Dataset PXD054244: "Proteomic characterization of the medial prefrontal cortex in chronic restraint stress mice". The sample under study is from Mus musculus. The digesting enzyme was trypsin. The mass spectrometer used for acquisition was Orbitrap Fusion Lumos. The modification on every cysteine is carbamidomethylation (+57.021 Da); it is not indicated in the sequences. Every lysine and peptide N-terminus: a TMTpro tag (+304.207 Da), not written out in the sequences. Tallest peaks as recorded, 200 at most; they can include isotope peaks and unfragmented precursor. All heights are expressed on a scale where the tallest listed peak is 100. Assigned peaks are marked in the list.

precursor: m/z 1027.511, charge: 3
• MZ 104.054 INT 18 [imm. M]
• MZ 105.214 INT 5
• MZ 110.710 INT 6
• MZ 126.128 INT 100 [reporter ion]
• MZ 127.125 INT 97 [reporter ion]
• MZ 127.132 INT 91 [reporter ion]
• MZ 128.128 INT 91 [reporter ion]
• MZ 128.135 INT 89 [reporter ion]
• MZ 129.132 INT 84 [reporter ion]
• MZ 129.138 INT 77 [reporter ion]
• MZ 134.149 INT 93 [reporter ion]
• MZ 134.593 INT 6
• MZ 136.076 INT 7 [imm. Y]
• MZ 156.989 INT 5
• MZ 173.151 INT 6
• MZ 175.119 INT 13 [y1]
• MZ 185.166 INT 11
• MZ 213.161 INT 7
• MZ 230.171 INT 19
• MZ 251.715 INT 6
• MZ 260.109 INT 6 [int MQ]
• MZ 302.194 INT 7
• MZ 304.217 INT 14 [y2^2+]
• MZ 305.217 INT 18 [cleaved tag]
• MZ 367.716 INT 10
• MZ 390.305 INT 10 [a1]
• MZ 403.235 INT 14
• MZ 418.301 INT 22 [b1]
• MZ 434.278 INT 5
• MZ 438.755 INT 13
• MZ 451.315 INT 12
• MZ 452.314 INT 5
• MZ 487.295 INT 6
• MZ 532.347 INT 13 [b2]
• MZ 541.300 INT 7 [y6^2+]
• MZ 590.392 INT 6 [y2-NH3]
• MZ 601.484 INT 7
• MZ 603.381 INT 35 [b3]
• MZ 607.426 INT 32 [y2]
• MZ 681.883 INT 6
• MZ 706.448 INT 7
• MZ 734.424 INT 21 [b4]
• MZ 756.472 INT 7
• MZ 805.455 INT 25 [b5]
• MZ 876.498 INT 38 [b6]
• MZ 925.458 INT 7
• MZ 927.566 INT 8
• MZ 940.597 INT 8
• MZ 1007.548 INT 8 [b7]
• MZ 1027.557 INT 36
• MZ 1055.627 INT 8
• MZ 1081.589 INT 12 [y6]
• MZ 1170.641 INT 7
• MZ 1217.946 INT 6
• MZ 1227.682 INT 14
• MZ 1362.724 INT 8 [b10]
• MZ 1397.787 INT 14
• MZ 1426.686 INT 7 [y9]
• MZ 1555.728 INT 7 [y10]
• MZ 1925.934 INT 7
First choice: INAMAAMQNLYETEDEETDKR
Probability: 99%
Not ruled out: none in contention
Chemical formula: C117[13C]14H212N30[15N]4O46S2
Calculated mass: 3079.5087 Da
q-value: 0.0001
Organism: Mus musculus
Stretches of unproven order: Q8-L10, T13-D15, E16-D19